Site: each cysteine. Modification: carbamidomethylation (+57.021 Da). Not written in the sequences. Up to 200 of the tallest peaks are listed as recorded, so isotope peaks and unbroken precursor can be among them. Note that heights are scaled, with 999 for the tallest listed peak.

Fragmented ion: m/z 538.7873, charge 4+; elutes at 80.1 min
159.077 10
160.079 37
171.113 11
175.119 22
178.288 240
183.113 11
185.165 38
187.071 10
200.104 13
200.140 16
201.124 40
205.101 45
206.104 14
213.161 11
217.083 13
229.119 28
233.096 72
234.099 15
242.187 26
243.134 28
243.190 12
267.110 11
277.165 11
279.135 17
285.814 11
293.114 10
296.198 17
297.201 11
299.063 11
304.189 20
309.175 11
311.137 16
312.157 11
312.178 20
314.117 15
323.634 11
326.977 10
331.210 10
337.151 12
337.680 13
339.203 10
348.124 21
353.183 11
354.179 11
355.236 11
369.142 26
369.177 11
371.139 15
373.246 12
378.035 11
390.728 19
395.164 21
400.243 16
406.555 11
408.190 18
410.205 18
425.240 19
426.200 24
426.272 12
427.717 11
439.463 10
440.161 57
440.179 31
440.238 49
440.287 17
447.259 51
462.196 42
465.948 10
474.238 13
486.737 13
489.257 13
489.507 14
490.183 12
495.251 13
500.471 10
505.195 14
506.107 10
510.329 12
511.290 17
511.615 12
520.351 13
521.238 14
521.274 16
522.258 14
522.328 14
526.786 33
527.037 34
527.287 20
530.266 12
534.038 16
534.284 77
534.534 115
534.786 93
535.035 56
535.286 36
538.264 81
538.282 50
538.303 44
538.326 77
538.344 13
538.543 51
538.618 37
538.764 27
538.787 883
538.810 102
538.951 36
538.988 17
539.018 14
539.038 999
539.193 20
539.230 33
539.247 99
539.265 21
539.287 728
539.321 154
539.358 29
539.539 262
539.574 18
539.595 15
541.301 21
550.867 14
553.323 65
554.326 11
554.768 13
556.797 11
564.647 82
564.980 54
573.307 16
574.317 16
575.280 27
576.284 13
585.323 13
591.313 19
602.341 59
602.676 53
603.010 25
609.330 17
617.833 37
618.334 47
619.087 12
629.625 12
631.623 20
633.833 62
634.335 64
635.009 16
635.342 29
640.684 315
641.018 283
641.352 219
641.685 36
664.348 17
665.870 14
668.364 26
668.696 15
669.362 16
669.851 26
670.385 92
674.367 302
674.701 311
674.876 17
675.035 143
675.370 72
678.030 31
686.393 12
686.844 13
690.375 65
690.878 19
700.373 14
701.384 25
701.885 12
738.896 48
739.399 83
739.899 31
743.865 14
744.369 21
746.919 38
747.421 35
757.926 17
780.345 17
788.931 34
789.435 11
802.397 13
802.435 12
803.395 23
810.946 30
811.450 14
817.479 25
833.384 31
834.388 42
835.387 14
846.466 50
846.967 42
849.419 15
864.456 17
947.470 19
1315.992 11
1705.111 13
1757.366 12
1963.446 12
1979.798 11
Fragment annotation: 159.08 = int. DA-CO, 171.11 = int. LG, 175.12 = y1, 187.07 = int. DA, 200.10 = int. AQ, 201.12 = int. DI-CO, 205.10 = a2, 206.10 = a2 isotope, 217.08 = int. TD, 229.12 = int. DI, 233.10 = b2, 234.10 = b2 isotope, 277.17 = y4^2+, 312.18 = y2, 348.12 = b3, 355.24 = int. QLL, 390.73 = y6^2+, 426.27 = int. IAQL, 440.24 = y3, 534.28 = prec-H2O^4+, 534.53 = prec-NH3^4+, 534.79 = prec-NH3^4+ isotope, 535.04 = prec-NH3^4+ 2nd isotope, 535.29 = prec-NH3^4+ 3rd isotope, 538.79 = prec^4+, 553.32 = y4, 554.33 = y4 isotope, 564.65 = y15^3+, 564.98 = y15^3+ isotope, 602.34 = y16^3+, 602.68 = y16^3+ isotope, 603.01 = y16^3+ 2nd isotope, 633.83 = y11^2+, 634.34 = y11^2+ isotope, 640.68 = y17^3+, 641.02 = y17^3+ isotope, 641.35 = y17^3+ 2nd isotope, 641.69 = y17^3+ 3rd isotope, 674.37 = y18^3+, 674.70 = y18^3+ isotope, 675.04 = y18^3+ 2nd isotope, 675.37 = y18^3+ 3rd isotope, 686.84 = b13^2+, 690.38 = y12^2+, 690.88 = y12^2+ isotope, 743.87 = b14^2+, 744.37 = b14^2+ isotope, 746.92 = y13^2+, 747.42 = y13^2+ isotope, 802.44 = y14-NH3^2+, 810.95 = y14^2+, 811.45 = y14^2+ isotope, 846.47 = y15^2+, 846.97 = y15^2+ isotope
Call: MTDIAQLLGKDADNLLQHR
Chance of being right: 0.99
Mods: none; Molecular formula: C91H154N28O30S; Monoisotopic mass: 2151.1106 Da; Mass error: +4.4 ppm; Intensity explained: 43%; Species: Escherichia coli; Measured neutral mass: 2151.120 Da; Order taken from the database: G9-D13

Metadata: Organism: Escherichia coli. The sample: fraction: peptide SEC fraction 9. Proteins were proteolysed with trypsin. Acquired on Orbitrap Fusion Lumos with HCD.